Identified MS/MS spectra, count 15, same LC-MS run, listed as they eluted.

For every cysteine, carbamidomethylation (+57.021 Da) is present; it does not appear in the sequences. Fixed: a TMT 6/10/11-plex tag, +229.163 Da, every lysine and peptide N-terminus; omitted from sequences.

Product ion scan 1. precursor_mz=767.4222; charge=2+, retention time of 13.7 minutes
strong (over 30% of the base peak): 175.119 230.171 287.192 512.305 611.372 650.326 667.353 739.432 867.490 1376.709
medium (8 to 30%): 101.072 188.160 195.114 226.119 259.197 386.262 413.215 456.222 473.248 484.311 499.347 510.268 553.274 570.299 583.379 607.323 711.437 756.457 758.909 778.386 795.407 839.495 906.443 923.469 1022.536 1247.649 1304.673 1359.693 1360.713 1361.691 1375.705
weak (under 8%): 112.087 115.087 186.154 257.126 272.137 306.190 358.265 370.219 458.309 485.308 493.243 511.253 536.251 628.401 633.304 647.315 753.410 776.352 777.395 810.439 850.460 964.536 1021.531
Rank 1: GPQVQQPPPSNR (very high)
Molecular formula: C63[13C]4H109N20[15N]O20; Cleavages seen: 8 of 11; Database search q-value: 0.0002; Organism: Homo sapiens
Fragment annotation: [(667.353, "y(6)"), (230.171, "intact tag"), (867.490, "b(6)"), (739.432, "b(5)"), (650.326, "y(6)-NH3"), (512.305, "b(3)"), (611.372, "b(4)"), (287.192, "b(1)"), (175.119, "y(1)"), (839.495, "a(6)"), (570.299, "y(5)"), (583.379, "a(4)"), (1247.649, "y(11)"), (758.909, "prec-NH3++"), (484.311, "a(3)"), (553.274, "y(5)-NH3"), (1022.536, "y(9)"), (923.469, "y(8)"), (226.119, "int. PQ"), (259.197, "a(1)"), (473.248, "y(4)"), (795.407, "y(7)"), (711.437, "a(5)"), (778.386, "y(7)-NH3"), (906.443, "y(8)-NH3"), (101.072, "Q immonium"), (195.114, "int. PP"), (456.222, "y(4)-NH3"), (272.137, "y(2)-NH3"), (493.243, "int. PPPSN"), (777.395, "y(7)-H2O"), (112.087, "R-NH3 immonium"), (850.460, "b(6)-NH3"), (257.126, "int. QQ"), (964.536, "b(7)")]

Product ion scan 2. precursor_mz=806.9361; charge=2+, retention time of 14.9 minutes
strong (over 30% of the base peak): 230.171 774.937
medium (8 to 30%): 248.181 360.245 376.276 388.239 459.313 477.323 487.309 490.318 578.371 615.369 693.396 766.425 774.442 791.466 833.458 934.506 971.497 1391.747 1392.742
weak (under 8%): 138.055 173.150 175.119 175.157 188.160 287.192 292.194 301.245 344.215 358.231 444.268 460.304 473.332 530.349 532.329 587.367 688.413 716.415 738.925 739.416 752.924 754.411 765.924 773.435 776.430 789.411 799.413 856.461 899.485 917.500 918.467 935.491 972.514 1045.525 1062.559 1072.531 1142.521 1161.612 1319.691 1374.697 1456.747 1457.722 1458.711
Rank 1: GTVQTGM[Oxidation]DTTK (very high)
Molecular formula: C61[13C]8H119N15[15N]2O24S; Cleavages seen: 10 of 10; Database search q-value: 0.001; Organism: Homo sapiens
Fragment annotation: [(774.937, "prec-CH4SO++"), (230.171, "intact tag"), (578.371, "y(3)"), (376.276, "y(1)"), (388.239, "b(2)"), (487.309, "b(3)"), (615.369, "b(4)"), (459.313, "a(3)"), (971.497, "b(8)-CH4SO"), (477.323, "y(2)"), (934.506, "y(7)-CH4SO"), (833.458, "y(6)-CH4SO"), (360.245, "a(2)"), (693.396, "y(4)"), (287.192, "b(1)"), (716.415, "b(5)"), (773.435, "b(6)"), (1062.559, "y(8)-CH4SO")]

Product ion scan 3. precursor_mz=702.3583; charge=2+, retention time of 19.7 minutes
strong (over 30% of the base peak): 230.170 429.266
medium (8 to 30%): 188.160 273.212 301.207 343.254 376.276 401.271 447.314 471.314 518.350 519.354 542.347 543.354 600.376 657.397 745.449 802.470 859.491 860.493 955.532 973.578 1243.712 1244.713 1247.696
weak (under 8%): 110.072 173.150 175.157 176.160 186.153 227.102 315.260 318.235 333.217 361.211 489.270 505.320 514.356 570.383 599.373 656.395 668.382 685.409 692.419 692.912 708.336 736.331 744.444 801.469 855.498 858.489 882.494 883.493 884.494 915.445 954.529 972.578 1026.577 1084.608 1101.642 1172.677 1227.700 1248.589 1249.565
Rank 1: MQSCYEK (high)
Molecular formula: C54[13C]8H100N12[15N]2O18S2; Cleavages seen: 5 of 6; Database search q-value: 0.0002; Organism: Homo sapiens
Fragment annotation: [(230.170, "intact tag"), (376.276, "y(1)"), (361.211, "b(1)"), (489.270, "b(2)"), (333.217, "a(1)"), (915.445, "y(5)"), (736.331, "b(4)"), (505.320, "y(2)"), (708.336, "a(4)"), (668.382, "y(3)")]

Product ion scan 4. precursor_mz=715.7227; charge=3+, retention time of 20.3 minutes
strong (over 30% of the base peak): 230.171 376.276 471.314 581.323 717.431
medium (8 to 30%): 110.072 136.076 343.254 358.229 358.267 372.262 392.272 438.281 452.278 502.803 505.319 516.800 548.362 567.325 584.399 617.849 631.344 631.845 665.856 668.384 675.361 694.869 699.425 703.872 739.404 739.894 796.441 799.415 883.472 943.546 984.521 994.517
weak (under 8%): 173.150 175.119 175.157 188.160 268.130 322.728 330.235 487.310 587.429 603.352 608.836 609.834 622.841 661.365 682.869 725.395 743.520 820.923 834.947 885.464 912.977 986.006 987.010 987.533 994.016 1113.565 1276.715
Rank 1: KGVCEETSGAYEK (very high)
Molecular formula: C84[13C]12H156N19[15N]3O30S; Cleavages seen: 12 of 12; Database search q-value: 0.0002; Organism: Homo sapiens
Fragment annotation: [(230.171, "intact tag"), (376.276, "y(1)"), (581.323, "b(6)++"), (668.384, "y(3)"), (505.319, "y(2)"), (796.441, "y(5)"), (883.472, "y(6)"), (631.845, "b(7)++"), (703.872, "b(9)++"), (516.800, "b(5)++"), (358.267, "y(1)-H2O"), (136.076, "Y immonium"), (984.521, "y(7)"), (452.278, "b(4)++"), (675.361, "b(8)++"), (372.262, "b(3)++"), (694.869, "b(9)-H2O++"), (587.429, "b(1)"), (1113.565, "y(8)"), (820.923, "b(11)++"), (743.520, "b(3)"), (322.728, "b(2)++"), (622.841, "b(7)-H2O++"), (487.310, "y(2)-H2O")]

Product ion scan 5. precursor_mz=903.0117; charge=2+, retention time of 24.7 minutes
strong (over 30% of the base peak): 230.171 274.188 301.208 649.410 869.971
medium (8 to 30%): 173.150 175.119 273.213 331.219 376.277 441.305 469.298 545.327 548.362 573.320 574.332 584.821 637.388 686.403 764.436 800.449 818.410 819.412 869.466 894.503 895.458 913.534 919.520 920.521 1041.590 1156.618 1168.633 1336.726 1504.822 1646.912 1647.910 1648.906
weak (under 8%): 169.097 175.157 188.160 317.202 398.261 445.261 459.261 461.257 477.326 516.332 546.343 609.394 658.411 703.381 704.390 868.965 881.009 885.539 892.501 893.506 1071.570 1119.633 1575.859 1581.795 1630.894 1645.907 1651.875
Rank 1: APAPAPPGTVTQVDVR (very high)
Molecular formula: C77[13C]4H134N21[15N]O24; Cleavages seen: 7 of 15; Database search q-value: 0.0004; Organism: Homo sapiens
Fragment annotation: [(230.171, "intact tag"), (274.188, "y(2)"), (301.208, "b(1)"), (273.213, "a(1)"), (1504.822, "y(15)"), (1168.633, "y(11)"), (469.298, "b(3)"), (637.388, "b(5)"), (175.119, "y(1)"), (1336.726, "y(13)"), (584.821, "y(11)++"), (894.503, "prec-NH3++"), (441.305, "a(3)"), (704.390, "y(14)++"), (609.394, "a(5)"), (1630.894, "b(15)"), (398.261, "b(2)"), (459.261, "y(8)++")]

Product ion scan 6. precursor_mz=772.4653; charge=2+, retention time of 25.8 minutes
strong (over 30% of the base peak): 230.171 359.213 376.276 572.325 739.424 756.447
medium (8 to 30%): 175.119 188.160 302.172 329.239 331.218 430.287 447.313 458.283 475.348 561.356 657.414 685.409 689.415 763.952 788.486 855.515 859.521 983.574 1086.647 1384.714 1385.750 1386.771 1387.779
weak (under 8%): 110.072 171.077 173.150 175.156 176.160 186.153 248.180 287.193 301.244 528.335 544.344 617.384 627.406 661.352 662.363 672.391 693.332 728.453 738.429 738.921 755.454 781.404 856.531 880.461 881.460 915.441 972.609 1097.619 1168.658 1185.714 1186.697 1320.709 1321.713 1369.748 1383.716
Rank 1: EVNLAVQNAK (very high)
Molecular formula: C62[13C]8H120N16[15N]2O20; Cleavages seen: 9 of 9; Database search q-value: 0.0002; Organism: Homo sapiens
Fragment annotation: [(230.171, "intact tag"), (376.276, "y(1)"), (756.447, "b(5)"), (359.213, "b(1)"), (572.325, "b(3)"), (739.424, "b(5)-NH3"), (685.409, "b(4)"), (689.415, "y(4)"), (855.515, "b(6)"), (561.356, "y(3)"), (331.218, "a(1)"), (788.486, "y(5)"), (859.521, "y(6)"), (458.283, "b(2)"), (447.313, "y(2)"), (763.952, "prec-NH3++"), (657.414, "a(4)"), (983.574, "b(7)"), (1086.647, "y(8)"), (430.287, "a(2)"), (738.429, "b(5)-H2O"), (672.391, "y(4)-NH3"), (1185.714, "y(9)"), (972.609, "y(7)"), (1097.619, "b(8)"), (728.453, "a(5)"), (1168.658, "b(9)")]

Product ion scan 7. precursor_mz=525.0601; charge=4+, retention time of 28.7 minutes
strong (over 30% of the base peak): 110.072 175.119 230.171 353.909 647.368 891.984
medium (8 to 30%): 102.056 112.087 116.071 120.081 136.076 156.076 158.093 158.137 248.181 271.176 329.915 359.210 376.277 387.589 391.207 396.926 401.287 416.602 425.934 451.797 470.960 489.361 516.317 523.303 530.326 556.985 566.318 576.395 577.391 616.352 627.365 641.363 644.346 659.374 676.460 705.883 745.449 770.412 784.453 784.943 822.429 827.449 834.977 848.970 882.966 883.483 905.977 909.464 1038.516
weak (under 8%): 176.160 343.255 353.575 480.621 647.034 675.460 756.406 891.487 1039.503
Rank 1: KKDESYEELLR (very high)
Molecular formula: C85[13C]12H160N19[15N]3O28; Cleavages seen: 7 of 10; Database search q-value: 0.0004; Organism: Homo sapiens
Fragment annotation: [(175.119, "y(1)"), (230.171, "intact tag"), (353.909, "b(3)+++"), (566.318, "b(8)+++"), (136.076, "Y immonium"), (530.326, "y(4)"), (523.303, "b(7)+++"), (848.970, "b(8)++"), (1038.516, "y(8)"), (641.363, "y(5)-H2O"), (102.056, "E immonium"), (158.093, "y(1)-NH3"), (659.374, "y(5)"), (401.287, "y(3)"), (909.464, "y(7)"), (784.453, "b(7)++"), (425.934, "b(5)+++"), (396.926, "b(4)+++"), (822.429, "y(6)"), (271.176, "y(2)-NH3"), (112.087, "R-NH3 immonium")]

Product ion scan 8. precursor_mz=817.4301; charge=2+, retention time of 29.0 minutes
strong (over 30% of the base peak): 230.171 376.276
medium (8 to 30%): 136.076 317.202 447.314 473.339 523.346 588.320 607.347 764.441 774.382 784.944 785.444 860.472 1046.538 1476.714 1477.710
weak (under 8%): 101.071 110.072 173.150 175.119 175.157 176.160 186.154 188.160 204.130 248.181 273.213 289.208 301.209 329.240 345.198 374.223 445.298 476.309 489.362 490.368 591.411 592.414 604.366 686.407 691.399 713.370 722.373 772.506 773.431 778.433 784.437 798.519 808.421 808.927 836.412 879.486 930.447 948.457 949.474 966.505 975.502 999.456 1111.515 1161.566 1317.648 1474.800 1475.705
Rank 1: SGVDADSSYFK (very high)
Molecular formula: C67[13C]8H114N14[15N]2O24; Cleavages seen: 10 of 10; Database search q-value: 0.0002; Organism: Homo sapiens
Fragment annotation: [(230.171, "intact tag"), (376.276, "y(1)"), (588.320, "b(4)"), (774.382, "b(6)"), (860.472, "y(5)"), (1046.538, "y(7)"), (523.346, "y(2)"), (136.076, "Y immonium"), (317.202, "b(1)"), (445.298, "a(3)"), (686.407, "y(3)"), (374.223, "b(2)"), (1161.566, "y(8)"), (948.457, "b(8)"), (1111.515, "b(9)"), (808.927, "prec-NH3++"), (289.208, "a(1)"), (808.421, "prec-H2O++"), (773.431, "y(4)"), (975.502, "y(6)"), (930.447, "b(8)-H2O"), (1317.648, "y(10)")]

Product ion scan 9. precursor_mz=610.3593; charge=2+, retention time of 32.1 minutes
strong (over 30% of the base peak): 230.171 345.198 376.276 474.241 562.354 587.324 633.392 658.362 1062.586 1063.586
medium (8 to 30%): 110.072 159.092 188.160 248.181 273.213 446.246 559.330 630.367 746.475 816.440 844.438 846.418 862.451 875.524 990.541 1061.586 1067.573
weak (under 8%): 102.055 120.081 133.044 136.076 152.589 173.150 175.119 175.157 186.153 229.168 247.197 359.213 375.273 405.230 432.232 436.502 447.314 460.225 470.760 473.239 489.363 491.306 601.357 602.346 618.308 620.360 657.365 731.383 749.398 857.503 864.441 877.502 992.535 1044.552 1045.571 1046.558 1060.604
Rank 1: DSLGGNAK (very high)
Molecular formula: C46[13C]8H92N12[15N]2O17; Cleavages seen: 4 of 7; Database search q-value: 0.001
Fragment annotation: [(230.171, "intact tag"), (376.276, "y(1)"), (345.198, "b(1)"), (875.524, "y(7)"), (844.438, "b(7)"), (816.440, "a(7)"), (601.357, "prec-H2O++"), (447.314, "y(2)"), (432.232, "b(2)"), (857.503, "y(7)-H2O")]

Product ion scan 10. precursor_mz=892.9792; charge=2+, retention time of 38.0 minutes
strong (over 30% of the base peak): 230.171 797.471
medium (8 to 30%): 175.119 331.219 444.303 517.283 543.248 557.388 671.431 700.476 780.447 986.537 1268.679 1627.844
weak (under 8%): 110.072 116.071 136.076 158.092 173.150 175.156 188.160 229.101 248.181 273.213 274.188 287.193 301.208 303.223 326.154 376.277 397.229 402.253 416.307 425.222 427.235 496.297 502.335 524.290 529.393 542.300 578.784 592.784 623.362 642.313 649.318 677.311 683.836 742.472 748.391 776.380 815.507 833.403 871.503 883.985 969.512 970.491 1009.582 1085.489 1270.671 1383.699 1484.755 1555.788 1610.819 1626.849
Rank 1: ATDCVGHDVVTLLR (very high)
Molecular formula: C73[13C]4H130N21[15N]O24S; Cleavages seen: 11 of 13; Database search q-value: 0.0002; Organism: Homo sapiens
Fragment annotation: [(230.171, "intact tag"), (175.119, "y(1)"), (543.248, "b(8)++"), (517.283, "b(3)"), (700.476, "y(6)"), (1268.679, "y(11)"), (677.311, "b(4)"), (301.208, "b(1)"), (592.784, "b(9)++"), (1085.489, "b(8)"), (110.072, "H immonium"), (1009.582, "y(9)"), (683.836, "b(11)-H2O++"), (833.403, "b(6)"), (273.213, "a(1)"), (883.985, "prec-H2O++"), (1484.755, "y(13)"), (642.313, "b(10)++"), (776.380, "b(5)"), (158.092, "y(1)-NH3"), (1610.819, "b(13)"), (649.318, "a(4)"), (815.507, "y(7)"), (1383.699, "y(12)"), (748.391, "a(5)"), (402.253, "b(2)"), (502.335, "y(4)")]

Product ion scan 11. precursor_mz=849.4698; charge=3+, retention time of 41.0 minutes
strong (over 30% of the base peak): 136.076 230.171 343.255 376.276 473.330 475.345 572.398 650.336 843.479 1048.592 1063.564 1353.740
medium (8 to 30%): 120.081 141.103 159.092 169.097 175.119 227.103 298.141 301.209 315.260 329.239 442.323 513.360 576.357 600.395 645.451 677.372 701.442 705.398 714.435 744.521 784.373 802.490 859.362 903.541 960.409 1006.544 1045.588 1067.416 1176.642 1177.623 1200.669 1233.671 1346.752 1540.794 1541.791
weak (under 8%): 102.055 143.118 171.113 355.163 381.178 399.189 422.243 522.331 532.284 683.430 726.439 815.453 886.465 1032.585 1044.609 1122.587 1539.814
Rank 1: VLASNEYGIGLPAETTEPVK (high)
Molecular formula: C109[13C]8H190N24[15N]2O36; Cleavages seen: 18 of 19; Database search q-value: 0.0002; Organism: Homo sapiens
Fragment annotation: [(572.398, "y(3)"), (230.171, "intact tag"), (376.276, "y(1)"), (1063.564, "b(8)"), (136.076, "Y immonium"), (843.479, "b(6)"), (475.345, "y(2)"), (1353.740, "y(11)-NH3"), (1200.669, "y(9)"), (1233.671, "b(10)"), (298.141, "int. PAE"), (169.097, "int. PA"), (513.360, "b(3)"), (714.435, "b(5)"), (677.372, "y(11)-NH3++"), (701.442, "y(4)"), (1006.544, "b(7)"), (802.490, "y(5)"), (903.541, "y(6)"), (1176.642, "b(9)"), (1346.752, "b(11)"), (329.239, "b(1)"), (227.103, "int. EP"), (442.323, "b(2)"), (600.395, "b(4)"), (141.103, "int. PA-CO"), (171.113, "int. GI"), (399.189, "int. PAET"), (102.055, "E immonium"), (1032.585, "y(7)"), (143.118, "int. GI-CO"), (683.430, "y(4)-H2O")]

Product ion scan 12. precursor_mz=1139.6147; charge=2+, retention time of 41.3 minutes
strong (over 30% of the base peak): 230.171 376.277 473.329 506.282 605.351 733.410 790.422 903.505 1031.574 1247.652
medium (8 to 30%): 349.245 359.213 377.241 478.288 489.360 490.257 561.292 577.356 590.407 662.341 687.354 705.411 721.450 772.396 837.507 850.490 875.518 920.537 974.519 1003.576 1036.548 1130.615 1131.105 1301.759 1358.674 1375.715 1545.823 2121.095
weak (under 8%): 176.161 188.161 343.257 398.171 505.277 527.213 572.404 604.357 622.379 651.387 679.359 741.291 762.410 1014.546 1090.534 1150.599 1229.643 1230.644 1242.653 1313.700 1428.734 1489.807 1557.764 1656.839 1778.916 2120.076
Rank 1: FEVQGLQPNGEEMTLK (very high)
Molecular formula: C95[13C]8H166N22[15N]2O31S; Cleavages seen: 14 of 15; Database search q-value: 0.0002; Organism: Homo sapiens
Fragment annotation: [(230.171, "intact tag"), (1247.652, "y(9)"), (506.282, "b(2)"), (1031.574, "b(7)"), (790.422, "b(5)"), (903.505, "b(6)"), (376.277, "y(1)"), (733.410, "b(4)"), (605.351, "b(3)"), (590.407, "y(3)"), (875.518, "a(6)"), (489.360, "y(2)"), (1131.105, "prec-NH3++"), (377.241, "b(1)"), (721.450, "y(4)"), (1036.548, "y(7)"), (478.288, "a(2)"), (1003.576, "a(7)"), (850.490, "y(5)"), (1358.674, "y(10)-NH3"), (1545.823, "y(12)"), (577.356, "a(3)"), (349.245, "a(1)"), (1375.715, "y(10)"), (705.411, "a(4)"), (1130.615, "prec-H2O++"), (1656.839, "y(13)-NH3"), (1230.644, "y(9)-H2O 13C"), (1150.599, "y(8)"), (1229.643, "y(9)-H2O"), (679.359, "y(10)-H2O++"), (527.213, "int. PNGEE"), (1014.546, "b(7)-NH3"), (1428.734, "b(11)"), (572.404, "y(3)-H2O"), (1557.764, "b(12)")]

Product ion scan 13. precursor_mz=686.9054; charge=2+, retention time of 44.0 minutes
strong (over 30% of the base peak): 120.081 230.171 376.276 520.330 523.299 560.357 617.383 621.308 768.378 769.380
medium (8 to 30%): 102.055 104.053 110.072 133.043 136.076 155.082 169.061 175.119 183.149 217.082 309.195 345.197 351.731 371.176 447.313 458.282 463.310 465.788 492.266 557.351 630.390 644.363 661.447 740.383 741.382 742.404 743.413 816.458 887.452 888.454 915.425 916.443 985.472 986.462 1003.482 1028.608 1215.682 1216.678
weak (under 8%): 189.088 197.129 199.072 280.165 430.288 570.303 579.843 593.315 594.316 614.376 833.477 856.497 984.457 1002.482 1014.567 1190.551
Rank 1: DLVGELGTALR (high)
Molecular formula: C57[13C]4H106N15[15N]O19; Cleavages seen: 8 of 10; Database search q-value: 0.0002; Organism: Homo sapiens
Fragment annotation: [(230.171, "intact tag"), (345.197, "b(1)"), (175.119, "y(1)"), (743.413, "b(5)"), (102.055, "E immonium"), (1028.608, "y(10)"), (458.282, "b(2)"), (816.458, "y(8)"), (630.390, "y(6)"), (557.351, "b(3)"), (742.404, "y(7)-NH3"), (856.497, "b(6)"), (430.288, "a(2)"), (1014.567, "b(8)"), (614.376, "b(4)")]

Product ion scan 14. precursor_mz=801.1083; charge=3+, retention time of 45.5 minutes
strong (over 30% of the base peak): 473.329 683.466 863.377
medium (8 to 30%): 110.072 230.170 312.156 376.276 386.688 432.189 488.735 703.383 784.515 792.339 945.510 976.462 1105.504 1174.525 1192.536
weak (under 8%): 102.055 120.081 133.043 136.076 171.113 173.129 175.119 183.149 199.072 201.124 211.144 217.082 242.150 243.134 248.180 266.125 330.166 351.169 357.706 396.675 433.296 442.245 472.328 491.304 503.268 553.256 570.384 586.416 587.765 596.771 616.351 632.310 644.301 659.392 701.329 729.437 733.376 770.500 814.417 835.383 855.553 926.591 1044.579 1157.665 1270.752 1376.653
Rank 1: GTDECAIESIAVAATPIPK (very high)
Molecular formula: C99[13C]8H179N23[15N]2O34S; Cleavages seen: 15 of 18; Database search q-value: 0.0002; Organism: Homo sapiens
Fragment annotation: [(473.329, "y(2)"), (863.377, "b(6)"), (683.466, "y(4)"), (230.170, "intact tag"), (376.276, "y(1)"), (1174.525, "b(9)-H2O"), (976.462, "b(7)"), (1192.536, "b(9)"), (792.339, "b(5)"), (312.156, "int. IES-H2O"), (1105.504, "b(8)"), (784.515, "y(5)"), (183.149, "int. PI-CO"), (855.553, "y(6)"), (503.268, "b(3)"), (632.310, "b(4)"), (1376.653, "b(11)"), (926.591, "y(7)"), (199.072, "int. TD-H2O"), (171.113, "int. AV"), (586.416, "y(3)"), (102.055, "E immonium"), (243.134, "int. IE"), (835.383, "a(6)"), (211.144, "int. PI"), (201.124, "int. SI"), (242.150, "int. AVA"), (330.166, "int. IES"), (217.082, "int. TD"), (173.129, "int. SI-CO"), (133.043, "C(cam) immonium")]

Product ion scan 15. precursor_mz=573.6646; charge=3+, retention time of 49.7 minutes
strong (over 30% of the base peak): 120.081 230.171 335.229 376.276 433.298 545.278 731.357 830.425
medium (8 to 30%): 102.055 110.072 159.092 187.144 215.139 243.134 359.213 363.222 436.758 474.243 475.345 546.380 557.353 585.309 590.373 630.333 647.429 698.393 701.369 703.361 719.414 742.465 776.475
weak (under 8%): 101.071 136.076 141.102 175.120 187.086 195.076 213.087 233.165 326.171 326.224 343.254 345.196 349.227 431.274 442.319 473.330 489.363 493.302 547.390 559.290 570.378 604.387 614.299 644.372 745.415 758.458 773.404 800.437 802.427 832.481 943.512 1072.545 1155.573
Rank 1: DEAWVLETIGK (very high)
Molecular formula: C73[13C]8H129N15[15N]2O23; Cleavages seen: 10 of 10; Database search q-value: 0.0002; Organism: Homo sapiens
Fragment annotation: [(433.298, "y(2)"), (731.357, "b(4)"), (830.425, "b(5)"), (376.276, "y(1)"), (545.278, "b(3)"), (230.171, "intact tag"), (546.380, "y(3)"), (647.429, "y(4)"), (159.092, "W immonium"), (703.361, "a(4)"), (474.243, "b(2)"), (243.134, "int. LE"), (102.055, "E immonium"), (187.144, "int. TI-CO"), (776.475, "y(5)"), (215.139, "int. TI"), (943.512, "b(6)"), (758.458, "y(5)-H2O"), (802.427, "a(5)"), (345.196, "b(1)"), (1072.545, "b(7)")]

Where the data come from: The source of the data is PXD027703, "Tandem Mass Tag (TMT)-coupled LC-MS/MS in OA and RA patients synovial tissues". The sample comes from Homo sapiens. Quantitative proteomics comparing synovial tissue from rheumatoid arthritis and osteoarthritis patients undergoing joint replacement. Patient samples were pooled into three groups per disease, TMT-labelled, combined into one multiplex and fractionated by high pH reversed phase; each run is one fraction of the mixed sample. Conditions of this sample: run type: fraction series; material: synovial tissue; mixed groups: rheumatoid arthritis pools and osteoarthritis pools; extract: high pH reversed-phase peptide fraction. Peptides were produced with trypsin as the protease. Instrument and fragmentation method: Q Exactive, HCD.